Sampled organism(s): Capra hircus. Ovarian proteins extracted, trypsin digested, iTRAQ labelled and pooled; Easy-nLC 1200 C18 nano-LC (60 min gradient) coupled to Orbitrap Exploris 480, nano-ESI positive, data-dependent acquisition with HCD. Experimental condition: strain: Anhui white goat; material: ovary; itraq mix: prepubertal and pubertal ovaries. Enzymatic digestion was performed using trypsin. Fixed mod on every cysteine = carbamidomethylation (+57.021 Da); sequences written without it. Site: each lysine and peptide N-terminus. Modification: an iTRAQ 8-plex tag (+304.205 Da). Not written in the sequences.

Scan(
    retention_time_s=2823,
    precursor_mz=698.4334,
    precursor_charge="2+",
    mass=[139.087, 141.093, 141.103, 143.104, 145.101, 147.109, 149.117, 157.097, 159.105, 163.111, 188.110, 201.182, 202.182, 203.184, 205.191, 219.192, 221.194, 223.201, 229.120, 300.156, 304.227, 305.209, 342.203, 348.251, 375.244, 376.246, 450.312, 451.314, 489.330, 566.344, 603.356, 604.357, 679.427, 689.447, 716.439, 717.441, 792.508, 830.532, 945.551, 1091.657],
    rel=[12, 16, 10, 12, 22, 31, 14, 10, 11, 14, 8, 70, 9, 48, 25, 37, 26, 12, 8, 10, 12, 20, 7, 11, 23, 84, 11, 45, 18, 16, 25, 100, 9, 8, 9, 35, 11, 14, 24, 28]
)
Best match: ALDLLDK, probability 65% or ALDLIDK, probability 35%
Observed mass: 1394.852 Da
Peak labels, assuming the first:
451.314 → y1
566.344 → y2
679.427 → y3
792.508 → y4
376.246 → b1
489.330 → b2
604.357 → b3
717.441 → b4
830.532 → b5
945.551 → b6
348.251 → a1
689.447 → a4
305.209 → whole tag